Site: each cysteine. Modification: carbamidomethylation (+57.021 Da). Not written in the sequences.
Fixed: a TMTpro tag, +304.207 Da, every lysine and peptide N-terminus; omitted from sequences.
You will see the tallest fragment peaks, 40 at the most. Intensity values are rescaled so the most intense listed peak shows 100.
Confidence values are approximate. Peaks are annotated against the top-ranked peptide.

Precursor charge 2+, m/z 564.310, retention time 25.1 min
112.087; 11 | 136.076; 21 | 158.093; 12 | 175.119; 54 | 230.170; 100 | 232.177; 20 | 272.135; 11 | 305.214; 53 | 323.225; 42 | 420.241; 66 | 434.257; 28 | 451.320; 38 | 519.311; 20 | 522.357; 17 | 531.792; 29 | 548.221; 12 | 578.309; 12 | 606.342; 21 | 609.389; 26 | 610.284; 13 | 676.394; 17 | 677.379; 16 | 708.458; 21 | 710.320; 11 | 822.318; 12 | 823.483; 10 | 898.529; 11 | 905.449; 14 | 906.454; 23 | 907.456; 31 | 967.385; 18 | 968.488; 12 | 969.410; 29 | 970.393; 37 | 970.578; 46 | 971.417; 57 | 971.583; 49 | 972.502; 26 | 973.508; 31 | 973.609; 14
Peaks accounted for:
  175.119 y(1)
  710.320 y(7)
  676.394 b(5)
  158.093 y(1)-NH3
  272.135 y(2)-NH3
  112.087 immonium R-NH3
  136.076 immonium Y
  305.214 cleaved tag
Proposed peptides: {"LSGGGYNR": 0.90}
Molecular formula: C42[13C]7H79N13[15N]2O15; Share of listed intensity explained: 17%; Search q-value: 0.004; Neutral mass: 1126.605 Da; Residues the ladder does not order: S2-G5, Y6-N7

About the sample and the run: The biological material was derived from Arabidopsis thaliana. Conditions of this sample: material: seedlings; medium: MS solid medium. Digest: trypsin. Spectra from Q Exactive HF, fragmentation method HCD.